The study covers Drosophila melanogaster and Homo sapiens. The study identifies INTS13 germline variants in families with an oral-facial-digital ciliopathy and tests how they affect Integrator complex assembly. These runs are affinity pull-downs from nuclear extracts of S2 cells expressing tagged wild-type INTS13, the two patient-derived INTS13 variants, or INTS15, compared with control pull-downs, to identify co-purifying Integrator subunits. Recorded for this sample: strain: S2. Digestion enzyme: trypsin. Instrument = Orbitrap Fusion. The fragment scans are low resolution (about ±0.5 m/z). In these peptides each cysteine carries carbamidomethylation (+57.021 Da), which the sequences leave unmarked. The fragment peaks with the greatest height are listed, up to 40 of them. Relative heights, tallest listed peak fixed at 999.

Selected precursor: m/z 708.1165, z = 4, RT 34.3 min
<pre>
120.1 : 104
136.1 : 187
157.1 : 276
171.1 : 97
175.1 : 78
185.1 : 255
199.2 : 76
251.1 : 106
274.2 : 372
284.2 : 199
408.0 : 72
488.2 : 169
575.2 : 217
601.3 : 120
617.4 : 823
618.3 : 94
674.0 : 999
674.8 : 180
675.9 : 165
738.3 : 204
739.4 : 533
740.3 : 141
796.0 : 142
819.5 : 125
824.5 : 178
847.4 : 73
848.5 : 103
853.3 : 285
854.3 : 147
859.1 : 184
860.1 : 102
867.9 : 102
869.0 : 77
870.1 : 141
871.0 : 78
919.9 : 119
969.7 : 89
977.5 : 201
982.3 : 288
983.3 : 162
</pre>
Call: HIVLREDQLEIMLGSLEDYSVDVR
Match confidence: 99%
Elemental formula: C123H201N33O41S
Error: -0.3 ppm
Matched intensity: 71%
Backbone bonds with an ion: 15 of 23
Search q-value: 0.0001
Source protein: Integrator complex subunit 4 (IntS4, Q9W3E1)
Residues: 498-521
Taxon: Drosophila melanogaster
Peak identities: 175.1 (y1); 274.2 (y2); 488.2 (y4); 575.2 (y5); 738.3 (y6); 853.3 (y7); 982.3 (y8); 919.9 (y16^2); 251.1 (b2); 617.4 (b10^2); 674.0 (b11^2); 739.4 (b12^2); 796.0 (b13^2); 824.5 (b14^2); 867.9 (b15^2); 157.1 (y1-H2O); 601.3 (b5-H2O); 859.1 (b15-H2O^2); 136.1 (imm(Y)); 854.3 (y7+i); 983.3 (y8+i)